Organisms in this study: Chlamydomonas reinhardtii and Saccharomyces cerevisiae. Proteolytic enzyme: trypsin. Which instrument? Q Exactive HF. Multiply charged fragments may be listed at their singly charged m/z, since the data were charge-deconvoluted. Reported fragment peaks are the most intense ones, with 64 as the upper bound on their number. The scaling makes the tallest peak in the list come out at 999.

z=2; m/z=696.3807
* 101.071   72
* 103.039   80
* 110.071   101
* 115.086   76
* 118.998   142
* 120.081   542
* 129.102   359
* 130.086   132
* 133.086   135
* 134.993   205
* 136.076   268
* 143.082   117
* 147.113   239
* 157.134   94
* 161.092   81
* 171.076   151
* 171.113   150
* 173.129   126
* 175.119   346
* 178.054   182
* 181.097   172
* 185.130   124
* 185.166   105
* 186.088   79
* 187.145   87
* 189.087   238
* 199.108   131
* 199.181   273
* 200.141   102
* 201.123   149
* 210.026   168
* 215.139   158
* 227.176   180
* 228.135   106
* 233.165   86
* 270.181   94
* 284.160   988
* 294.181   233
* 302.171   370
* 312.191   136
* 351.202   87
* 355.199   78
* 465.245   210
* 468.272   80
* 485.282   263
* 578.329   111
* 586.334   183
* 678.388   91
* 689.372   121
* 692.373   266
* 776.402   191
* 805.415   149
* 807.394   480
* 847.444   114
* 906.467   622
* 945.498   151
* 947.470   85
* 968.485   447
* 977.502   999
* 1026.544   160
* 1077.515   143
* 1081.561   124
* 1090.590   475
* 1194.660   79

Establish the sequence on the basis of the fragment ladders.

At charge 2+, a precursor m/z of 696.3807 gives a neutral mass of 1390.747 Da.

Take water plus a proton (19.018) as the start and read the y series from the C-terminus:
y1 147.113: +128.095 = K
y2 294.181: +147.068 = F
y3 351.202: +57.021 = G
y4 465.245: +114.043 = N
y5 578.329: +113.084 = L/I
y6 692.373: +114.044 = N
y7 807.394: +115.021 = D
y8 906.467: +99.073 = V
y9 977.502: +71.035 = A
y10 1090.590: +113.088 = L/I
Remaining mass between the last y ion and MH+: 301.16 = residues not identified by this step

b ladder as read from the N-terminus, with a proton (1.007) as the base:
b2 189.087: +188.080 = a gap that may be G + M, or S + T (this step gives no order)
b3 302.171: +113.084 = L/I

Together the steps give (188.080 Da)LLAVDNLNGFK, with each open stretch written as its mass. Mass does not tell L from I, so L stands for either.

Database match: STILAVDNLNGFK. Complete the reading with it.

188.080: ST, 188.080 by calculation
The whole peptide comes to 1390.746 Da, against 1390.747 measured.

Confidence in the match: near certain
Peak labels: immonium F (120.081); y1-H2O+ (129.102); y1-NH3+ (130.086); y1+ (147.113); LA-CO internal (157.134); a2+ (161.092); b2-H2O+ (171.076); AV internal (171.113); LA internal (185.130); TI-CO internal (187.145); b2+ (189.087); IL-CO internal (199.181); NL-CO internal (200.141); TI internal (215.139); IL internal (227.176); NL internal (228.135); b3-H2O+ (284.160); y2+ (294.181); b3+ (302.171); y3+ (351.202); y4+ (465.245); y5+ (578.329); y6+ (692.373); y7+ (807.394); y8+ (906.467); y9+ (977.502); b11-NH3+ (1081.561); y10+ (1090.590)